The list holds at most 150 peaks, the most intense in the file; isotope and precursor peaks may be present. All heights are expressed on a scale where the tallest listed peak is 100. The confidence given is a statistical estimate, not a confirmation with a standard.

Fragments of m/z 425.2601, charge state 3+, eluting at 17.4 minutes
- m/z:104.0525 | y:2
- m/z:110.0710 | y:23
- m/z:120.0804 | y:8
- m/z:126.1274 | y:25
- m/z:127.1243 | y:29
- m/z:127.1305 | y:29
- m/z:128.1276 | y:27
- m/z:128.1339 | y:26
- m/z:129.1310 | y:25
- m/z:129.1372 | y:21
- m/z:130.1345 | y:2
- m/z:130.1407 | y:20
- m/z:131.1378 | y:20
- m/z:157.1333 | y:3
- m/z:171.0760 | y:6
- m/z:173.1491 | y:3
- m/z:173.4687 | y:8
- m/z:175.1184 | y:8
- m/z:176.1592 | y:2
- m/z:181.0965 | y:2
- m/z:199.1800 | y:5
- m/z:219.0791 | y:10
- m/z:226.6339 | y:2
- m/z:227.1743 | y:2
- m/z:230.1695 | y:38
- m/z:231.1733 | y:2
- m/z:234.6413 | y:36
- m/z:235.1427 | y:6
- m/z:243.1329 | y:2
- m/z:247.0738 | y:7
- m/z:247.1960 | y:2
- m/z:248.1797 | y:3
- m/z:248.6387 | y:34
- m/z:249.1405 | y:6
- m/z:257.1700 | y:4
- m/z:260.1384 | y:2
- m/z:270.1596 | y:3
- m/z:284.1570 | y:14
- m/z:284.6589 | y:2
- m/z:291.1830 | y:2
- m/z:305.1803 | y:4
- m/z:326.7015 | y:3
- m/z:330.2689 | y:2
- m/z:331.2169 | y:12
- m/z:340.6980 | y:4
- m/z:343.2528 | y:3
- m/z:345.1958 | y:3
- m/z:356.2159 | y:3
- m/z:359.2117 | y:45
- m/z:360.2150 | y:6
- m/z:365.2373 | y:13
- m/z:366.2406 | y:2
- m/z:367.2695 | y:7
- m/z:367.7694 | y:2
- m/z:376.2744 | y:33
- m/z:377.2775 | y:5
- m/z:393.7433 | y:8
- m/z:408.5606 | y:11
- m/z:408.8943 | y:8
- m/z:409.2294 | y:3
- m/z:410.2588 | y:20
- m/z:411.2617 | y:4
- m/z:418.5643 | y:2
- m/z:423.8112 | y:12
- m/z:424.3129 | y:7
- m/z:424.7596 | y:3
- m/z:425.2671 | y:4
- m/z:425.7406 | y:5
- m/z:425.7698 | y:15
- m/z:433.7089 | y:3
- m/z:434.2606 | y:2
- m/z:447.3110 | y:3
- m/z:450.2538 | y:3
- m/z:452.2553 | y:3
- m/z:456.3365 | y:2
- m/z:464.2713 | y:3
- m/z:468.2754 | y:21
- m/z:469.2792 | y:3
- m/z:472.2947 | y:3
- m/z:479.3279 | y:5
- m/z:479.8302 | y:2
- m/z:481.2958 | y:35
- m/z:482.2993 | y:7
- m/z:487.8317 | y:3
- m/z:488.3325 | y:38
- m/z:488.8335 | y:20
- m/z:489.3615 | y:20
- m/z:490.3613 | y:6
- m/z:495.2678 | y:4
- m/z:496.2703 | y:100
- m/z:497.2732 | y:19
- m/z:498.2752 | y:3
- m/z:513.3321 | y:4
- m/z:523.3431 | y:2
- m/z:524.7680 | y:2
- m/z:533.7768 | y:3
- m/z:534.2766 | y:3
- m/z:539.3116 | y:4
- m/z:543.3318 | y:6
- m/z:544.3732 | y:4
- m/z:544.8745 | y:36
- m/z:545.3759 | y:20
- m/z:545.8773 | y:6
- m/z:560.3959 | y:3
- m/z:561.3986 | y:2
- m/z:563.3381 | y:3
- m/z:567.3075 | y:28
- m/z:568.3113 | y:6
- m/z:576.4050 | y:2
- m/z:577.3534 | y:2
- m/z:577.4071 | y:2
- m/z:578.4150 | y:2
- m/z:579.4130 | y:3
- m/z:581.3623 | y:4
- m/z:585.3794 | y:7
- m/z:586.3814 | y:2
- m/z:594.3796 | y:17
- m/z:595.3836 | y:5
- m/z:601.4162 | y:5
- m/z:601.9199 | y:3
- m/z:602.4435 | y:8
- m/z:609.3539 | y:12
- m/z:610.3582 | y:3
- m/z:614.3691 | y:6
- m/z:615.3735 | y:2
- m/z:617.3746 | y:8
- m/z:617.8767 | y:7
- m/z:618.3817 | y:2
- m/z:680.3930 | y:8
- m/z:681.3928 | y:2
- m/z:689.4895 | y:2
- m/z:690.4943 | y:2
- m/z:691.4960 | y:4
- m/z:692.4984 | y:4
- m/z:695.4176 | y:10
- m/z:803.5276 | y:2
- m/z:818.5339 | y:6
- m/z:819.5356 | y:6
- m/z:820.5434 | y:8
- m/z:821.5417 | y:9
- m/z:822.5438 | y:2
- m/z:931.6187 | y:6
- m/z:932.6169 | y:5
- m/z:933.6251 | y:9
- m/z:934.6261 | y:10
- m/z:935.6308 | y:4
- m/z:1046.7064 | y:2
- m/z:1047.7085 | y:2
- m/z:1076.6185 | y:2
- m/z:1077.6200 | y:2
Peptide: [+229.1629]-ELAAFHK[+229.1629] (confidence 0.95)
Explained intensity: 31%
Source protein: Mannose-1-phosphate guanyltransferase (CTHT_0042260, G0SAH0)
Taxon: Chaetomium thermophilum
Precursor neutral mass: 1272.758 Da
Assigned peaks: 110.07 (Imm-H) | 120.08 (Imm-F) | 126.13 (tag reporter) | 127.12 (tag reporter) | 127.13 (tag reporter) | 128.13 (tag reporter) | 128.13 (tag reporter) | 129.13 (tag reporter) | 129.14 (tag reporter) | 130.13 (tag reporter) | 130.14 (tag reporter) | 131.14 (tag reporter) | 230.17 (cleaved tag) | 231.17 (cleaved tag 13C) | 257.17 (y2^2+) | 331.22 (a1) | 359.21 (b1) | 360.22 (b1 13C) | 376.27 (y1) | 377.28 (y1 13C) | 472.29 (b2) | 513.33 (y2) | 543.33 (b3) | 614.37 (b4) | 615.37 (b4 13C)

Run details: The sample analysed here came from Thermochaetoides thermophila. The sample: strain: CGMCC 3.17990; material: mycelium; medium: CCM medium; time: 3 days growth; temperature: 30, 50 and 55 °C mixed in one TMT set; fraction: 11. The enzyme used for digestion was trypsin. Fragment spectra were generated by HCD and measured on Q Exactive Plus.